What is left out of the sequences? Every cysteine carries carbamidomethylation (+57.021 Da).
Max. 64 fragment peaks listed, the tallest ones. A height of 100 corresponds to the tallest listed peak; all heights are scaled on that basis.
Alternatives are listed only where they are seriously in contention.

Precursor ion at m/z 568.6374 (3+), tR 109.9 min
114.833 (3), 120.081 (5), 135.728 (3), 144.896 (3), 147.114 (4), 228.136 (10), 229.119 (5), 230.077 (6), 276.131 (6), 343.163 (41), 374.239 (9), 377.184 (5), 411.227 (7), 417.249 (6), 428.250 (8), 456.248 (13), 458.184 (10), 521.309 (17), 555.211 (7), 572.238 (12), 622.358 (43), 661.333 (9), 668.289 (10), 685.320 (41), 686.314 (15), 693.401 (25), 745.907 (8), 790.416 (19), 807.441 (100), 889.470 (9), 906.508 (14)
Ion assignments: 147.114 (y1), 374.239 (y3), 521.309 (y4), 622.358 (y5), 693.401 (y6), 807.441 (y7), 906.508 (y8), 228.136 (b2), 343.163 (b3), 456.248 (b4), 685.320 (b6), 790.416 (y7-NH3), 668.289 (b6-NH3), 428.250 (a4), 229.119 (internal-DI), 230.077 (internal-ND), 377.184 (internal-TFQ), 120.081 (F immonium)
Leading candidate: INDINDLVNATFQVK
Match probability: 0.99
Molecular formula: C75H122N20O25 | Calculated mass: 1702.8890 Da | Mass error: +0.8 ppm | Explained intensity: 79% | Cleavages seen: 11 of 14 | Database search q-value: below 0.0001 | Source protein: HTH-type transcriptional regulator SarR (sarR, Q7A2M3) | Neutral mass: 1702.890 Da

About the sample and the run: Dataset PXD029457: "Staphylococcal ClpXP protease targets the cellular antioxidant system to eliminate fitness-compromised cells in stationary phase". The sample was obtained from Staphylococcus aureus. Cleavage enzyme: trypsin. Acquired on Orbitrap Fusion Lumos.